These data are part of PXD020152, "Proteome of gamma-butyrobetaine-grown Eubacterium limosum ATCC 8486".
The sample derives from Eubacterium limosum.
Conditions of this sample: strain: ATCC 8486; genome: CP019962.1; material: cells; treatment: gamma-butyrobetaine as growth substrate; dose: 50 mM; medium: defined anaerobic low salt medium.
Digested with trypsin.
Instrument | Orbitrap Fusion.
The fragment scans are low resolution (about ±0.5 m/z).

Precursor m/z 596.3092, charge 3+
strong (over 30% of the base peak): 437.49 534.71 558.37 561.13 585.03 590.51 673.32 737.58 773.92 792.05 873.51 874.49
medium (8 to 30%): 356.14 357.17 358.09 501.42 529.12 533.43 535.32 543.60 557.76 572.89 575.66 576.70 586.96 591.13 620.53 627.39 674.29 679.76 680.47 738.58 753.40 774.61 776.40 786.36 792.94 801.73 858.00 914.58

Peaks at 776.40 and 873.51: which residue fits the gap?
The gap comes to 97.11. The residue that fits is proline (P), residue mass 97.05.

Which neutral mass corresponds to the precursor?
1785.906 Da, where the mass equals 3 times (m/z − 1.00728).

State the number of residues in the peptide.
Peptide length = 16 residues.

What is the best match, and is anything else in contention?
ANKDEDLKPGVNTMVR [confident, 99%]

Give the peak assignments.
y7+ (776.40), y8+ (873.51), y8++ (437.49), y9++ (501.42), y10++ (557.76), y12++ (679.76), y13++ (737.58), y14++ (801.73), b6+ (673.32), b7+ (786.36), b8+ (914.58), b10++ or y14+++ (534.71), p-H2O+++ (590.51), b6+ 13C (674.29), y8+ 13C (874.49)

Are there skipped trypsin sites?
Yes: after K3 (1 in all).